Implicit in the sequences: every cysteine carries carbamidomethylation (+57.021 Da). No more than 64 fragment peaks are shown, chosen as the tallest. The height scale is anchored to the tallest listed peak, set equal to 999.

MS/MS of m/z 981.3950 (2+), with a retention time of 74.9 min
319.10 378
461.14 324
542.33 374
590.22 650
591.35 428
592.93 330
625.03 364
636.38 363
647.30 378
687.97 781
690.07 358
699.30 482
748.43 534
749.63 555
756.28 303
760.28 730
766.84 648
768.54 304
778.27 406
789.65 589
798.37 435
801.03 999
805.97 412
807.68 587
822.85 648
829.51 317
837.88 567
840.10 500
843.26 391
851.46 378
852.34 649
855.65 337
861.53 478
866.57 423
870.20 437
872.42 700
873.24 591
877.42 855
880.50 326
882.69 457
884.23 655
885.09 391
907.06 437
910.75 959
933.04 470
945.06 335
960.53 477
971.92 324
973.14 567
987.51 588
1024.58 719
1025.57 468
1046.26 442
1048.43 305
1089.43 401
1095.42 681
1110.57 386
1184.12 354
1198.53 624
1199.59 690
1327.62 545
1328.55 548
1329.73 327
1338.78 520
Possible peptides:
  DNEEFESSFESAGNM(+15.99)PR - probable, 90%
Modifications: oxidation on M15
Cleavages seen: 7 of 16
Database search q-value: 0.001
Protein match: Centriole and centriolar satellite protein OFD1 (OFD1, O75665)
Annotation: {"y5": 590.22, "y7": 748.43, "y8": 877.42, "y9": 1024.58, "y11": 1198.53, "y12": 1327.62, "b7": 851.46, "y9 isotope": 1025.57, "y12 isotope": 1328.55}

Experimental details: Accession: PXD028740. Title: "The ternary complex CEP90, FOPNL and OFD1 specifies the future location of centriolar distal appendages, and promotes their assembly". Source species: Homo sapiens. Sample details: strain: HEK293 Flp-In T-REx; material: centrosome-nucleus complexes; extract: streptavidin pull-down (BioID). Protease: trypsin. Spectra were recorded on Orbitrap Fusion using CID fragmentation. The fragment scans are low resolution (about ±0.5 m/z).